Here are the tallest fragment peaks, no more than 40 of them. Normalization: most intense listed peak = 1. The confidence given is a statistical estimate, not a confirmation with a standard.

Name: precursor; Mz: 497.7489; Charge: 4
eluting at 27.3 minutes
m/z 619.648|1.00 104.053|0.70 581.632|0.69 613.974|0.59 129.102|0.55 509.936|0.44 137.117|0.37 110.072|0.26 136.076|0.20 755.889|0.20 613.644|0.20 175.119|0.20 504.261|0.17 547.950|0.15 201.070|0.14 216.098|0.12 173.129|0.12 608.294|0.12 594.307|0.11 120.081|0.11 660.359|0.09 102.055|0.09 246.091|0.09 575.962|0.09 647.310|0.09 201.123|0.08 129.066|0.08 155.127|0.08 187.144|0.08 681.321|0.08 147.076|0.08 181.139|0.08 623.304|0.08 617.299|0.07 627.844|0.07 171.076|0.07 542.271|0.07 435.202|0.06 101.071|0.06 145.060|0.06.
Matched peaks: 175.119 y1 | 594.307 y10 2+ | 509.936 y13 3+ | 547.950 y14 3+ | 581.632 y15 3+ | 619.648 y16 3+ | 246.091 b2 | 755.889 y13-NH3 2+ | 216.098 NT internal | 104.053 M immonium | 110.072 H immonium | 120.081 F immonium | 136.076 Y immonium
Peptide candidates:
  MNTNPSRGPYHFRAPSR	good, 90%
Mods: none
Calculated monoisotopic mass: 1986.9595 Da
Cleavages seen: 6 of 16
Protein: Large ribosomal subunit protein uL13 (RPL13A, P40429)
Precursor neutral mass: 1986.966 Da

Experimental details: The sample material stems from Homo sapiens. Protease used: trypsin. The technique used to fragment the peptides was HCD.